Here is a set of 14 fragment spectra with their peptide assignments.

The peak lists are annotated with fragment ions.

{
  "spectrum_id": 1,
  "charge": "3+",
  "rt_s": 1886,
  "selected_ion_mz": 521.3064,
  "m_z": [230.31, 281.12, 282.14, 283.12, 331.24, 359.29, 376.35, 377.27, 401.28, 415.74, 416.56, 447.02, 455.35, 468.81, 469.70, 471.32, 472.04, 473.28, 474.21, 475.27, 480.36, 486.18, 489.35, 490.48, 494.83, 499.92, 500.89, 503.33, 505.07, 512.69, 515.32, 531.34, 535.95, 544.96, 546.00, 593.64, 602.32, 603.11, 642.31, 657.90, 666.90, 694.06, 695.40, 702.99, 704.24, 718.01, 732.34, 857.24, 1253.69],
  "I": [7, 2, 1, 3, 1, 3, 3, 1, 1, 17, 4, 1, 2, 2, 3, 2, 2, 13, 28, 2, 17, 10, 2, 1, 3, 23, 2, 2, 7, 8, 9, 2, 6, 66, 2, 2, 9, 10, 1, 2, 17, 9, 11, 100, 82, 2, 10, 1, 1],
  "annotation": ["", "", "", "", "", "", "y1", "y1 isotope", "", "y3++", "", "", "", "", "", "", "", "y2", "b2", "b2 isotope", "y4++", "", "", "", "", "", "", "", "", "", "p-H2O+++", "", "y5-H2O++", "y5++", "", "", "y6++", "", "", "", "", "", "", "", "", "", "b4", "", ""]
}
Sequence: [TMT6plex]-EDEEK[TMT6plex]PK[TMT6plex], secure
Molecular formula: C60[13C]12H119N12[15N]3O22; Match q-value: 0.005

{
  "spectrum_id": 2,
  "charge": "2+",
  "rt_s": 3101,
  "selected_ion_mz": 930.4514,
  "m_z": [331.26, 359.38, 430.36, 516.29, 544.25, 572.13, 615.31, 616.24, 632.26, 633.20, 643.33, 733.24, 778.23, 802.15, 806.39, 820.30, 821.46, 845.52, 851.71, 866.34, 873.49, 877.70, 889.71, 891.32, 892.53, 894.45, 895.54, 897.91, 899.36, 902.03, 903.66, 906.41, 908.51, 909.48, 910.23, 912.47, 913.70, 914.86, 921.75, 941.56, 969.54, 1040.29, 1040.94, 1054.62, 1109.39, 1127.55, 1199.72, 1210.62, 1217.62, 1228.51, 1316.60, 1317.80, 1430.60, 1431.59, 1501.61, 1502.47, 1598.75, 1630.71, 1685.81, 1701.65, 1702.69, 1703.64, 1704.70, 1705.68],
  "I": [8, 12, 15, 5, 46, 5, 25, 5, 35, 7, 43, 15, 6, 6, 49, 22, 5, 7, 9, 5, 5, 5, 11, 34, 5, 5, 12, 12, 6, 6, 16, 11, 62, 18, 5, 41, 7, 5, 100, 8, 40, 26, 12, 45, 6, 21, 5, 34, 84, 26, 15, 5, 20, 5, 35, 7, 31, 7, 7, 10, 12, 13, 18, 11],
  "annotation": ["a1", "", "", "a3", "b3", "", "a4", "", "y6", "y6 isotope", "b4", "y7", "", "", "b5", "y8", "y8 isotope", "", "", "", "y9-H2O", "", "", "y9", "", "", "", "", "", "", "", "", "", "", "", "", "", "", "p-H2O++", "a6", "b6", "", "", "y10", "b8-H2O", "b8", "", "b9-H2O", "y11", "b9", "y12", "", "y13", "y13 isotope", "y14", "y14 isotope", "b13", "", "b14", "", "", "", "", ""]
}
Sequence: [TMT6plex]-EANVYYASTPSGESR, secure
Molecular formula: C77[13C]4H123N20[15N]O29; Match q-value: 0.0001

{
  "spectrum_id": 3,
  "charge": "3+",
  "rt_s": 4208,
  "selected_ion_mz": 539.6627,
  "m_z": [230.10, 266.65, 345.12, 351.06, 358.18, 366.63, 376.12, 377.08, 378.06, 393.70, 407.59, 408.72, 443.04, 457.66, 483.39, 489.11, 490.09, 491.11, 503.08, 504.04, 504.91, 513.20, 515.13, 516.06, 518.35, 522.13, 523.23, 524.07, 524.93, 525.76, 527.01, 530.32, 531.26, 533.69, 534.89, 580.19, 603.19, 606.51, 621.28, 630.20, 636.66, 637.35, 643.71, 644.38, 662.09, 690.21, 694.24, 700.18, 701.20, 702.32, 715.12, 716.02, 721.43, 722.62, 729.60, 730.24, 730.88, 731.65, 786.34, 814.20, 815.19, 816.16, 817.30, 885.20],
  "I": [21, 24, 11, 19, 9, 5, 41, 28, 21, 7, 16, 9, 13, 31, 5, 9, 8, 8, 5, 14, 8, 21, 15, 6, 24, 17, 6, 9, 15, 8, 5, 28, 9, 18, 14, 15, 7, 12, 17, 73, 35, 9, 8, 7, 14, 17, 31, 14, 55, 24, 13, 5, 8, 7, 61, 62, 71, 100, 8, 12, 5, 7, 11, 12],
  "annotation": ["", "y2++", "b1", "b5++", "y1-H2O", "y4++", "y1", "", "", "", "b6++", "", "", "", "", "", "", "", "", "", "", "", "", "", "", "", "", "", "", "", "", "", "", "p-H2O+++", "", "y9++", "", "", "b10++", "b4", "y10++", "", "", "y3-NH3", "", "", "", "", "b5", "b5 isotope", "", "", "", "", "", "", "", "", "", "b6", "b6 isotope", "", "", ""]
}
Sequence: [TMT6plex]-DITAALAAERK[TMT6plex], secure
Molecular formula: C65[13C]8H127N17[15N]2O21; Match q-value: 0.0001

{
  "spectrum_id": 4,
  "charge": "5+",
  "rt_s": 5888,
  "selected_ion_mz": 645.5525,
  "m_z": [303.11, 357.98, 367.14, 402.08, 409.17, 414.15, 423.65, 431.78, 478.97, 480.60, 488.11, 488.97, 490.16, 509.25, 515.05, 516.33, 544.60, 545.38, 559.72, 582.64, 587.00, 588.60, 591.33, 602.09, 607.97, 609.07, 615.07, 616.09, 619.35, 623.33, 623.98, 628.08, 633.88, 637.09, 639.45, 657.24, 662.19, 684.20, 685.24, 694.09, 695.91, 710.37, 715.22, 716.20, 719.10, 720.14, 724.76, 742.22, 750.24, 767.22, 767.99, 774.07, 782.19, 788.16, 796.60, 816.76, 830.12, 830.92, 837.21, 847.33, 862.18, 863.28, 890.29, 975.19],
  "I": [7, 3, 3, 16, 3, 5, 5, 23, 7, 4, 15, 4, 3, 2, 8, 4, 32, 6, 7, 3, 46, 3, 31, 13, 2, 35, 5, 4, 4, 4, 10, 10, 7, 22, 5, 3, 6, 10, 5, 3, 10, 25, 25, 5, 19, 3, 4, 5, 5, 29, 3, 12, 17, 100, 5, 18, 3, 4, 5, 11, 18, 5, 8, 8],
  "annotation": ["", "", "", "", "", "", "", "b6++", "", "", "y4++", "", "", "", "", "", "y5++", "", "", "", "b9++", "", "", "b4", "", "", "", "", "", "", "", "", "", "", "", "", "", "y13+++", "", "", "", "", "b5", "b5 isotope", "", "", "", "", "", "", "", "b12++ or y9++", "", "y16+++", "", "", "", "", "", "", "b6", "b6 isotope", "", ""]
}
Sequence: [TMT6plex]-DVSALFPDVVNC[Carbamidomethyl]MQTDNLELK[TMT6plex]K[TMT6plex], secure
Molecular formula: C133[13C]12H238N31[15N]3O43S2; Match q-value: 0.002

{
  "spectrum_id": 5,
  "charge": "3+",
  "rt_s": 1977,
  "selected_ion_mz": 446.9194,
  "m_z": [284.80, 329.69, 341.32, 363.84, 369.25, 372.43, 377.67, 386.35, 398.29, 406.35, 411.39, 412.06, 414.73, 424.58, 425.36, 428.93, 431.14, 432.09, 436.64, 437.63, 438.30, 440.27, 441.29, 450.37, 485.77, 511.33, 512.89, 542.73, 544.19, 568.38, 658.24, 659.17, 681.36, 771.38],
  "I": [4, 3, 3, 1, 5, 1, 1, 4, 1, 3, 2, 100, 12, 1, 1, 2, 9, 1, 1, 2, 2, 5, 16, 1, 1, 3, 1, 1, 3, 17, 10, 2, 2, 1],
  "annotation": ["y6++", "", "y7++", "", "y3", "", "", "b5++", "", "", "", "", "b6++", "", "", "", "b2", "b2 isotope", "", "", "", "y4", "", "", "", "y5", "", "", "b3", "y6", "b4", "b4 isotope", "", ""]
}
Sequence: [TMT6plex]-SNLNIGAAGHR, secure
Molecular formula: C53[13C]4H96N19[15N]O17; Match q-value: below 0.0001

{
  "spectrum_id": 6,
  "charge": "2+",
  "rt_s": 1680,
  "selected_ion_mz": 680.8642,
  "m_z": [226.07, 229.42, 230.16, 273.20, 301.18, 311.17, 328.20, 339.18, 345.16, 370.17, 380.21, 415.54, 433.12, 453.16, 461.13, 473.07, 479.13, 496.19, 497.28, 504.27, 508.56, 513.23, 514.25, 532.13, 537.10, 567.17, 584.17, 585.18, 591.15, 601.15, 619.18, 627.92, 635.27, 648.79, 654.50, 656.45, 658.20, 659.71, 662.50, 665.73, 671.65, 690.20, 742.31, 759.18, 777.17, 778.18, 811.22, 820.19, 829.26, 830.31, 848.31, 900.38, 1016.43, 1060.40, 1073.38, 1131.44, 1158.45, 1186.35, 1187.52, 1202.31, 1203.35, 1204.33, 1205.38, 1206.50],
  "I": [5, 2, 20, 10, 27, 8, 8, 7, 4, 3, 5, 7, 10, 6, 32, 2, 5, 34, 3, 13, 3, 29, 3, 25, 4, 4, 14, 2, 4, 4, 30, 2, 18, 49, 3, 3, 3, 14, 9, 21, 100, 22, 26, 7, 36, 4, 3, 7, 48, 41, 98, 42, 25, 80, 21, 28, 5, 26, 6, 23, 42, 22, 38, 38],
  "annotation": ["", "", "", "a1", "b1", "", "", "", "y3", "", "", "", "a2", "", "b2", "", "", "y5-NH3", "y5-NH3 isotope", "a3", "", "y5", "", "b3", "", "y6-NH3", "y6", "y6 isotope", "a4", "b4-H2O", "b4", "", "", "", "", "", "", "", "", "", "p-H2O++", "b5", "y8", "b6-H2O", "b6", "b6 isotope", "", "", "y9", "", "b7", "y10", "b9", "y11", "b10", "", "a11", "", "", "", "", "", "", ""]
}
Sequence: [TMT6plex]-AC[Carbamidomethyl]ASASAPAGLR, secure
Molecular formula: C53[13C]4H98N17[15N]O18S; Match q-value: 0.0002

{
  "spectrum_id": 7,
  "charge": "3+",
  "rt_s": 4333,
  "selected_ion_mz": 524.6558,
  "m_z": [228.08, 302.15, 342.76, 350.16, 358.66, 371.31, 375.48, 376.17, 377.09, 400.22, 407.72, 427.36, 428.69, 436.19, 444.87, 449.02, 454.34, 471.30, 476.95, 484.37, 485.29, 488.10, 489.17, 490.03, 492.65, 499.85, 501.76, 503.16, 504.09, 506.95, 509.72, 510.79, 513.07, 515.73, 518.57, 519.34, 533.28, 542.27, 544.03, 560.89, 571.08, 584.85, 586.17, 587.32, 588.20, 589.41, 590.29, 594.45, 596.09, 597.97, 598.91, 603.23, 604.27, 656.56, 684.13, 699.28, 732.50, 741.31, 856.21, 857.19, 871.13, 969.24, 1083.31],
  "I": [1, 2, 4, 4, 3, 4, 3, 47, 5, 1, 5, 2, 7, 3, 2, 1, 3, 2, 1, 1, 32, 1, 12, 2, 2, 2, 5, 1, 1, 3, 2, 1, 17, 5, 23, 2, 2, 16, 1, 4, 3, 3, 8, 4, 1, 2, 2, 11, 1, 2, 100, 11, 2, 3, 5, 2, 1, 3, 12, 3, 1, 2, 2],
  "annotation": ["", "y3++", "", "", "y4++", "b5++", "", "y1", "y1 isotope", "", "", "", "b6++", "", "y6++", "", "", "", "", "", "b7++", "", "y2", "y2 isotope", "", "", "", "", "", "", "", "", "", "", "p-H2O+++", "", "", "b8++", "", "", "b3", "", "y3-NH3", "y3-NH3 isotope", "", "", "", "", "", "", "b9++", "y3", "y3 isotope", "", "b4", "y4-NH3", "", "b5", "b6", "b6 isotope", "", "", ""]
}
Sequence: [TMT6plex]-NINIGDLNIK[TMT6plex], secure
Molecular formula: C64[13C]8H124N16[15N]2O20; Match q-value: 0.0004

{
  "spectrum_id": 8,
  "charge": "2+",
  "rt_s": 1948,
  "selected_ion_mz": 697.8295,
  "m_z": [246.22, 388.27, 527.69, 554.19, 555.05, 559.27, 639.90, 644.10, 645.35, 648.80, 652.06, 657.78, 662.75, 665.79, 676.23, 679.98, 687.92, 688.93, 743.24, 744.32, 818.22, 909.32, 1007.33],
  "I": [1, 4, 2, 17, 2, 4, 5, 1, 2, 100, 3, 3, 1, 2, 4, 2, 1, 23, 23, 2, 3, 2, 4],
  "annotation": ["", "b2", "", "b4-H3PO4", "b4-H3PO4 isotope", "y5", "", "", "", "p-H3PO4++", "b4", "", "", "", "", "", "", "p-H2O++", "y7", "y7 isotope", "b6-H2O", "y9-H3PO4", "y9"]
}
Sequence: [TMT6plex]-ASPS[Phospho]PSPSEAR, probable
Molecular formula: C52[13C]4H93N15[15N]O23P; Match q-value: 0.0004

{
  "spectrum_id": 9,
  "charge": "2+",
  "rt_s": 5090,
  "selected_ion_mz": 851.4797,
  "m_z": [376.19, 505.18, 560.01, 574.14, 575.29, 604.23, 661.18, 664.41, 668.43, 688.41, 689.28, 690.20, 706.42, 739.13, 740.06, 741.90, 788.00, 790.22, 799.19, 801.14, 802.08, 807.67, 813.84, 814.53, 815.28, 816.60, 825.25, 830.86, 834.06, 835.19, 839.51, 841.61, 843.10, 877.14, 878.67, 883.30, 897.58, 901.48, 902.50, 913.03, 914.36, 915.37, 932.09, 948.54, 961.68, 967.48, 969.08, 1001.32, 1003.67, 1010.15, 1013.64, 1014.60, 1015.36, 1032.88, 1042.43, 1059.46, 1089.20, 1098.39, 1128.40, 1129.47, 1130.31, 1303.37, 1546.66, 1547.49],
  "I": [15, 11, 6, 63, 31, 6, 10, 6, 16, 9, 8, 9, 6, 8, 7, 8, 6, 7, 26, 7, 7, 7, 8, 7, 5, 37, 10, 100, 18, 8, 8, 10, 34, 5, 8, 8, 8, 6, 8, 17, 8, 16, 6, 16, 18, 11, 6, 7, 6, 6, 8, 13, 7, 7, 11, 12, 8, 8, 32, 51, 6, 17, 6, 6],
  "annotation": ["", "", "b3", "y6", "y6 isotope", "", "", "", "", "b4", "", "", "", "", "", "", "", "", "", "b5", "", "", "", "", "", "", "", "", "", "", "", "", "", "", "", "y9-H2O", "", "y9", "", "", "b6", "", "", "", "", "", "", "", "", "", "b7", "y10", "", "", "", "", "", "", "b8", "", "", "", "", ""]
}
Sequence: [TMT6plex]-AVC[Carbamidomethyl]QLLVDAGASLR, probable
Molecular formula: C70[13C]4H129N20[15N]O22S; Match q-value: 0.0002

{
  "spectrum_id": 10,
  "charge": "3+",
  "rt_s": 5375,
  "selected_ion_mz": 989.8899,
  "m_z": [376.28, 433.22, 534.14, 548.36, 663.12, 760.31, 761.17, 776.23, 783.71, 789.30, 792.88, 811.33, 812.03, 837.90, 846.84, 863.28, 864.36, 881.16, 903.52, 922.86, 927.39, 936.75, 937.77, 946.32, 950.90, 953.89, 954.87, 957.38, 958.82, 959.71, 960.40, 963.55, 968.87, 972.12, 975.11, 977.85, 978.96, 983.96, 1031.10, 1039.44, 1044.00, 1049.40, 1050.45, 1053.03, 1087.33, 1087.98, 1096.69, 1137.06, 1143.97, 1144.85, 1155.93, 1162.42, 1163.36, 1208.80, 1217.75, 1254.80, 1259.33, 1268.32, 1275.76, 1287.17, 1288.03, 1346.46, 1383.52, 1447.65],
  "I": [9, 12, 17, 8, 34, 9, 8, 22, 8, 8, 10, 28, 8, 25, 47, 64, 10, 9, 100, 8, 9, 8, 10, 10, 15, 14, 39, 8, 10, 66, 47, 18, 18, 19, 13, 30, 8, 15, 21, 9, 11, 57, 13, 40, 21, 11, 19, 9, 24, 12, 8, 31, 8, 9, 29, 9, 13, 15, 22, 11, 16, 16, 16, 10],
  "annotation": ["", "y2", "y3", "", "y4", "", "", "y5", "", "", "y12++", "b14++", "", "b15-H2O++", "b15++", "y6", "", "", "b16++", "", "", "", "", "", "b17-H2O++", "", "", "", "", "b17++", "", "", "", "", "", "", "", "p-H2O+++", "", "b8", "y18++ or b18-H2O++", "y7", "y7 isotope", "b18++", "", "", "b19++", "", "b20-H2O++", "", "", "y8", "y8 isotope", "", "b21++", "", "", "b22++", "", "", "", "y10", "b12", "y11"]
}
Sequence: [TMT6plex]-TQPIVLGTASADHTALLWSIETGK[TMT6plex], secure
Molecular formula: C128[13C]8H221N31[15N]2O40; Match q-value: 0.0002

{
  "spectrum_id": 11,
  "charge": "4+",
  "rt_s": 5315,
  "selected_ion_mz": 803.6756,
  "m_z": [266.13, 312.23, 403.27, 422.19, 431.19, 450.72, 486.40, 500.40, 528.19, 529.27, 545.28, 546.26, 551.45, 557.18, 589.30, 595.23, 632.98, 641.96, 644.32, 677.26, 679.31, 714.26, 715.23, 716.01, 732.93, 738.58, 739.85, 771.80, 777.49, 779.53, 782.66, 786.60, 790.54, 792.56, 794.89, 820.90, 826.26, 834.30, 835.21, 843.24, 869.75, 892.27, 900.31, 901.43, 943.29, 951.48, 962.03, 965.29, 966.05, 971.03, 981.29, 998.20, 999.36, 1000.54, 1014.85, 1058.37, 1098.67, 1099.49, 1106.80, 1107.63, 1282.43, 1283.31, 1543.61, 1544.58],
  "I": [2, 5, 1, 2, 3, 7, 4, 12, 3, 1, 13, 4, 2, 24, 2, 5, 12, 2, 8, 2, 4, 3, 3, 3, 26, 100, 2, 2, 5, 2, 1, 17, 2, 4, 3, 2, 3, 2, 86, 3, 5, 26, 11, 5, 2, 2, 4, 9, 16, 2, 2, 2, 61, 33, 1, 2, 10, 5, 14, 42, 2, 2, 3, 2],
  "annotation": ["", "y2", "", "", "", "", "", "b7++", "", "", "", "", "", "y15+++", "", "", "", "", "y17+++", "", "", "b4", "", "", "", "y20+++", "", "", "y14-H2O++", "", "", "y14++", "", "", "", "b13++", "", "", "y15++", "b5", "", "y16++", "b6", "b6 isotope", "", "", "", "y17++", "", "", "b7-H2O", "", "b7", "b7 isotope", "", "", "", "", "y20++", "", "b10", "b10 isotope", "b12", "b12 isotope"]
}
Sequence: [TMT6plex]-LNEQEGVPSVFNPPPARPLQVNTADHR, probable
Molecular formula: C138[13C]4H224N41[15N]O43; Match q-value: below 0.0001

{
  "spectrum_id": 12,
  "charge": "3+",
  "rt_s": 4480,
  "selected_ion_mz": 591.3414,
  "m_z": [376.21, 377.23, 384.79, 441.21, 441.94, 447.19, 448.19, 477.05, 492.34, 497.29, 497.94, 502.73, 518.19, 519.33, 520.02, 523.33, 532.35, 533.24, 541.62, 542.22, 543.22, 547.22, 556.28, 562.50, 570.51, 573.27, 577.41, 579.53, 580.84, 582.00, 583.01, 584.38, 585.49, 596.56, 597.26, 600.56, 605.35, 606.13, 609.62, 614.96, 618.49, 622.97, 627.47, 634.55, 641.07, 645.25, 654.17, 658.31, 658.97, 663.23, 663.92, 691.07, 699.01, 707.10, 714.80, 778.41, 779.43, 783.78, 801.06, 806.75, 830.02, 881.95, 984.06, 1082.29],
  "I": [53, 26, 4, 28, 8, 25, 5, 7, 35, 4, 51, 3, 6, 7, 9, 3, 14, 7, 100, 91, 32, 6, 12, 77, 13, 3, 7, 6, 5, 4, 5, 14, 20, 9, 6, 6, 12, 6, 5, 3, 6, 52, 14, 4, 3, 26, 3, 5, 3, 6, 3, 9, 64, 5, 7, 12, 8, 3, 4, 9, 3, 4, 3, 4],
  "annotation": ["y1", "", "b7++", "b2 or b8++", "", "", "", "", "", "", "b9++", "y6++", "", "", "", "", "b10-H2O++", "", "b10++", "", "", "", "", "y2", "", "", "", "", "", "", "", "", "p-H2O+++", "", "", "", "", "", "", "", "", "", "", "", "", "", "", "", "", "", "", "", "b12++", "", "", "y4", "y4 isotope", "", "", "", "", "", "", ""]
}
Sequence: [TMT6plex]-NPAGGAALLSEWK[TMT6plex], secure
Molecular formula: C75[13C]8H132N18[15N]2O22; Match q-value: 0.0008

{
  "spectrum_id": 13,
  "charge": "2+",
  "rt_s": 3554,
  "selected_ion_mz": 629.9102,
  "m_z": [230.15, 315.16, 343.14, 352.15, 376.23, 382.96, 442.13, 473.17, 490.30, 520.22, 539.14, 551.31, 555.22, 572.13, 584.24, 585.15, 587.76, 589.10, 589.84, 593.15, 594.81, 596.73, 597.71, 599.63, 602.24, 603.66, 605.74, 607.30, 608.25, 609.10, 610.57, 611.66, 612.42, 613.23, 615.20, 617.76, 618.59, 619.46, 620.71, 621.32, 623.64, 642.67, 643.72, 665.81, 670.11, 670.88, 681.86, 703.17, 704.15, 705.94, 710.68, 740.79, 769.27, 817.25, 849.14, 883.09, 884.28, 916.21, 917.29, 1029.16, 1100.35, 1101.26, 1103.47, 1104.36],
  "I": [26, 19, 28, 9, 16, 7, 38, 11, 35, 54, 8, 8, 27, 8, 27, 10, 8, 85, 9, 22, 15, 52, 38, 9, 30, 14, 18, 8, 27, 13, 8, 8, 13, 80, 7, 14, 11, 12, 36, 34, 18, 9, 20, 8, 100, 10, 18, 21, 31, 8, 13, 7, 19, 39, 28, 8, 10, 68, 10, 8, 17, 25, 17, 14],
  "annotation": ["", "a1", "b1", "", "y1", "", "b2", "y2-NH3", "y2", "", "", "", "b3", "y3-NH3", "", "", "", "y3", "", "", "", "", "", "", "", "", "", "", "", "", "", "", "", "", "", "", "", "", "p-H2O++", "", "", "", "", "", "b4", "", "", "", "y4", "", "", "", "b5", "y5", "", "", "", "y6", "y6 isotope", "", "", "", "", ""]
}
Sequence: [TMT6plex]-IVLDVNK[TMT6plex], secure
Molecular formula: C52[13C]8H105N11[15N]2O15; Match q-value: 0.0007

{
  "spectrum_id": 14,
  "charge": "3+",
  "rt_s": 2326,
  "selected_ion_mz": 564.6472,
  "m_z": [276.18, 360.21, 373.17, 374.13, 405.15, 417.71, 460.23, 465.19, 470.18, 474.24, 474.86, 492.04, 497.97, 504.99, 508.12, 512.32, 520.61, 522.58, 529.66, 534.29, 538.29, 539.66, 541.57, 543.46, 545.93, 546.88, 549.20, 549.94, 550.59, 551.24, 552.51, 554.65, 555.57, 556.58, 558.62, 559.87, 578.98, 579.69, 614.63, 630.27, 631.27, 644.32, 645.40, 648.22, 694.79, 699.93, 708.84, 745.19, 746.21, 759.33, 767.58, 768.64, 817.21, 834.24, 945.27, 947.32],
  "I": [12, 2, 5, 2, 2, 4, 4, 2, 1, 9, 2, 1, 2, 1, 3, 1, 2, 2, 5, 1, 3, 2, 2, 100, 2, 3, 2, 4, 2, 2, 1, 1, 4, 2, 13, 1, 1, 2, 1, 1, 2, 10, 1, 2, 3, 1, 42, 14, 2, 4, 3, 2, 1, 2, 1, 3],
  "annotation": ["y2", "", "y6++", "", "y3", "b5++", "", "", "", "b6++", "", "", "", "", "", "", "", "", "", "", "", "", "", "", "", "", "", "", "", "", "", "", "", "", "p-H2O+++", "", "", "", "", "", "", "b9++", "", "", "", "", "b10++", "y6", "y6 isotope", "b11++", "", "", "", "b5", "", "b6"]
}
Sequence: [TMT6plex]-RVYVSLPNEETR, secure
Molecular formula: C71[13C]4H123N20[15N]O23; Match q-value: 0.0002

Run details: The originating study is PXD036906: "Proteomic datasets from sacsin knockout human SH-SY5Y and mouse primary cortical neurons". organism=Mus musculus. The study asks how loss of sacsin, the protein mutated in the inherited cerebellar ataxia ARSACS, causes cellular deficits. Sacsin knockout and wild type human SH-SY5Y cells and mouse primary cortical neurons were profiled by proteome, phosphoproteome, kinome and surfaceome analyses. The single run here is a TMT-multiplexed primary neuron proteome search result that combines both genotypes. Enzyme used for proteolysis: trypsin. MS2 fragmentation method: CID. Fragments were measured at unit resolution, so match them within 0.5 m/z.